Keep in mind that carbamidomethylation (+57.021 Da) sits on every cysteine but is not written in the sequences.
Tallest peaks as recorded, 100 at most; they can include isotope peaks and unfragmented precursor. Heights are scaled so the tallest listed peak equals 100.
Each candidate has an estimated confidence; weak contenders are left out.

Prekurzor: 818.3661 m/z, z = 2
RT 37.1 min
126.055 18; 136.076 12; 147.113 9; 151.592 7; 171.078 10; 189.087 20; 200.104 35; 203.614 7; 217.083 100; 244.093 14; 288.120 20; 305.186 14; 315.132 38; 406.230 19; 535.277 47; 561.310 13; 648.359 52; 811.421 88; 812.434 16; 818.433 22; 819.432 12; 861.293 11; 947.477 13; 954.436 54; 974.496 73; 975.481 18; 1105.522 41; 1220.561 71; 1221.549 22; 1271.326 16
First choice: SEAQDMYYLETSAK (99%)
Elemental formula: C70H106N16O27S | Monoisotopic mass: 1634.7134 Da | Mass error: +2.6 ppm | Matched intensity: 73% | From protein: Ras-related protein Rab-30 (RAB30, Q15771) | Location: 141-154 | Organism: Homo sapiens | Neutral mass: 1634.718 Da | Residues whose order the peaks leave open: S1-E2, S12-A13
Peak annotations: 217.083 (b2), 811.421 (y7), 974.496 (y8), 1220.561 (y10), 648.359 (y6), 535.277 (y5), 1105.522 (y9), 315.132 (int(AQD)), 200.104 (int(AQ)), 189.087 (a2), 288.120 (b3), 406.230 (y4), 305.186 (y3), 244.093 (int(QD)), 136.076 (immonium Y), 147.113 (y1)

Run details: Organism of origin: Homo sapiens. Precursor fragmentation: HCD.